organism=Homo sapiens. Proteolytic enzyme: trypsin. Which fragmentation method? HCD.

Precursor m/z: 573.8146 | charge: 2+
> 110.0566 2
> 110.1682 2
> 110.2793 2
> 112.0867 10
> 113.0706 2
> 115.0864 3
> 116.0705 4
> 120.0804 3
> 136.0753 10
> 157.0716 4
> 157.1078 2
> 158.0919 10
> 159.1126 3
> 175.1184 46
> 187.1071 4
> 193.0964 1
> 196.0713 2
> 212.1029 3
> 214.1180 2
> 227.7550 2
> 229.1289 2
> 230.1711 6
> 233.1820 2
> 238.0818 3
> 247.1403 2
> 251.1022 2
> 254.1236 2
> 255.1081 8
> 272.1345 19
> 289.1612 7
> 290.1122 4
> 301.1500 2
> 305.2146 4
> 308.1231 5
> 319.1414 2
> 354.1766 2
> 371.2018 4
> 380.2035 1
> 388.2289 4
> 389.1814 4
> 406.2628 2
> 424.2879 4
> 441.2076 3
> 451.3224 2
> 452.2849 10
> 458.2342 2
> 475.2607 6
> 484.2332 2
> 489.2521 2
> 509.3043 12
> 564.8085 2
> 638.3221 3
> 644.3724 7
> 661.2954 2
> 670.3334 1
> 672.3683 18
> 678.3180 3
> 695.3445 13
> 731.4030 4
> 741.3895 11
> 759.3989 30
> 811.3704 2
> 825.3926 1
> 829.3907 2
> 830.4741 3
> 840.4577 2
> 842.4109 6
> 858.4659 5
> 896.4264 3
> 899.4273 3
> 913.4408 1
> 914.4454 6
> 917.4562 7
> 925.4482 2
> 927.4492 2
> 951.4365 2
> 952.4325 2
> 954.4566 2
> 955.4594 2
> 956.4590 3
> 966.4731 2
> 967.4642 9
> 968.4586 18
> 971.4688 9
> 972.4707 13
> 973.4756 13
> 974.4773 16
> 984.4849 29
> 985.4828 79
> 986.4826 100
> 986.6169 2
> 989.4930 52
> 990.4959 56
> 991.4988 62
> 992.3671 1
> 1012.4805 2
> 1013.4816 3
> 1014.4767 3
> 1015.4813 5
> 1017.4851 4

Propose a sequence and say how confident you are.
(tmtpro)-FGYSVNR (0.99)

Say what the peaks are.
* 112.0867 = imm(R-NH3)
* 120.0804 = imm(F)
* 136.0753 = imm(Y)
* 157.1078 = y1-H2O
* 158.0919 = y1-NH3
* 175.1184 = y1
* 229.1289 = y4-H2O^2
* 272.1345 = y2-NH3
* 289.1612 = y2
* 290.1122 = int. GYS-H2O
* 301.1500 = int. SVN
* 305.2146 = intact tag
* 308.1231 = int. GYS
* 371.2018 = y3-NH3
* 388.2289 = y3
* 424.2879 = a1
* 452.2849 = b1
* 458.2342 = y4-NH3
* 475.2607 = y4
* 509.3043 = b2
* 564.8085 = parent-H2O^2
* 638.3221 = y5
* 644.3724 = a3
* 672.3683 = b3
* 678.3180 = y6-NH3
* 695.3445 = y6
* 731.4030 = a4
* 741.3895 = b4-H2O
* 759.3989 = b4
* 830.4741 = a5
* 840.4577 = b5-H2O
* 858.4659 = b5

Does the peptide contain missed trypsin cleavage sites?
None were missed.

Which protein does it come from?
Nucleolar protein 16 (NOP16, Q9Y3C1), residues 13 to 19.

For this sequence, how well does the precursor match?
That is an error of -0.7 ppm, since the calculated m/z is 573.8150.

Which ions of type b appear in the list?
b1, b2, b3, b4 and b5.